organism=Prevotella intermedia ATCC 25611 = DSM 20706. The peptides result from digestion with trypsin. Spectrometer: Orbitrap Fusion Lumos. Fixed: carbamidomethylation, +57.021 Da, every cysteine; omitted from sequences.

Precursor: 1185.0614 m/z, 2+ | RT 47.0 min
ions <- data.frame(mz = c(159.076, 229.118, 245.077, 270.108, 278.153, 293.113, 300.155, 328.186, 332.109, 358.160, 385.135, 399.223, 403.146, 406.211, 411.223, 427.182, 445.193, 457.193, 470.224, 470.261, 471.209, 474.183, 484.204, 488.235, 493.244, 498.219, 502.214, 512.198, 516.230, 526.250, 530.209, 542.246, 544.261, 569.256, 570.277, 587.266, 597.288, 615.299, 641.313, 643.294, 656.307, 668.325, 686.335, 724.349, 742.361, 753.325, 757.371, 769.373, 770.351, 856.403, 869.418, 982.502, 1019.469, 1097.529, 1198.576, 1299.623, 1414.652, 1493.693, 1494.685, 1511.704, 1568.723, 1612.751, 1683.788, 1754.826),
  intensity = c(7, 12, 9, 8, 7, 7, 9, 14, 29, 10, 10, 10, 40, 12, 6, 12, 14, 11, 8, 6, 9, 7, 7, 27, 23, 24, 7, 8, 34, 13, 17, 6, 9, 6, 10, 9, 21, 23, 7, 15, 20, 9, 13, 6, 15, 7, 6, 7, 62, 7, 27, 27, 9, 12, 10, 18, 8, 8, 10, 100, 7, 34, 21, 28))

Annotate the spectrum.
b2: 159.076
internal DL: 229.118
internal ED: 245.077
b3-18: 270.108
y2: 278.153
internal DLV: 328.186
internal SED: 332.109
internal EDL: 358.160
b4-18: 385.135
internal DLVA: 399.223
b4: 403.146
y4: 406.211
internal SEDL: 445.193
a5: 488.235
y5: 493.244
b5-18: 498.219
b5: 516.230
internal PDTTD: 530.209
b6-18: 597.288
b6: 615.299
y12-18(2+): 641.313
internal PDTTDL: 643.294
y6: 656.307
b7-18: 668.325
b7: 686.335
y7-17: 753.325
b8: 757.371
y7: 770.351
y8: 869.418
y9: 982.502
y10: 1097.529
y11: 1198.576
y12: 1299.623
y13: 1414.652
y14-18: 1493.693
y14-17: 1494.685
y14: 1511.704
y15: 1612.751
y16: 1683.788
y17: 1754.826

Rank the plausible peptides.
ASEDLVAATPDTTDLVNYSGAMK
How sure: almost certain, 99%
Competing matches: none

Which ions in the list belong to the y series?
y2, y4, y5, y6, y7, y8, y9, y10, y11, y12, y13, y14, y15, y16 and y17.

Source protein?
Aspartate ammonia-lyase (aspA, A0A2M8TN92), residues 267 to 289; the same sequence is also encoded elsewhere (other genes: 2).

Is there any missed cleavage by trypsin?
Count: 0.

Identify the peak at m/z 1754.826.
The annotation at m/z 1754.826 is y17, which stands for the last 17 residues (AATPDTTDLVNYSGAMK), charge 1+.